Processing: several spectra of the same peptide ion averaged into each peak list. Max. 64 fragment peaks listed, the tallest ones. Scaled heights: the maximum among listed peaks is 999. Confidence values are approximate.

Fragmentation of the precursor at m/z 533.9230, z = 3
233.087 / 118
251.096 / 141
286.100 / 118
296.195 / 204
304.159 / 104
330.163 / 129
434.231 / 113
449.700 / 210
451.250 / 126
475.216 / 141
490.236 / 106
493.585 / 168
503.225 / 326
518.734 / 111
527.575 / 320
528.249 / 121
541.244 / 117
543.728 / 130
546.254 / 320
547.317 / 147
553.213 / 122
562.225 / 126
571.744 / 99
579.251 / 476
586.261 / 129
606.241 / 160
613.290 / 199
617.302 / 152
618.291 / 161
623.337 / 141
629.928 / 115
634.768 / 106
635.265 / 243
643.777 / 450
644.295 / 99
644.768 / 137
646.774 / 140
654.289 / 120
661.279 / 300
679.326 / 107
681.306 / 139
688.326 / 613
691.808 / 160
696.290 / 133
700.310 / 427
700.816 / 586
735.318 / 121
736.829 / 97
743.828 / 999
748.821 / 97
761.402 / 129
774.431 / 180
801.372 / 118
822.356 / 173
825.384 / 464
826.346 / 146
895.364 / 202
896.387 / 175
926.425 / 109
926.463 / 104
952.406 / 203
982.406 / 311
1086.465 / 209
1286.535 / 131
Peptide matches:
- LSLEAC[Carbamidomethyl]THAAQNER, firm
Residues whose order the peaks leave open: Q11-N12, E13-R14
Peak identities: y2 (304.16), y4 (546.25), y5 (617.30), y6 (688.33), y7 (825.38), y8 (926.43), y9 (1086.47), y9^2+ (543.73), y10^2+ (579.25), y11 (1286.54), y11^2+ (643.78), y12^2+ (700.31), y13^2+ (743.83), y11-H2O^2+ (634.77), y11-NH3^2+ (635.27), y12-NH3^2+ (691.81), y13-NH3^2+ (735.32), b3-H2O (296.20), b10-H2O^2+ (518.73), prec-NH3^3+ (528.25), int(SLE) (330.16), y12^2+ isotope (700.82)

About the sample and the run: The specimen is from Zea mays. Fragmentation technique: CID.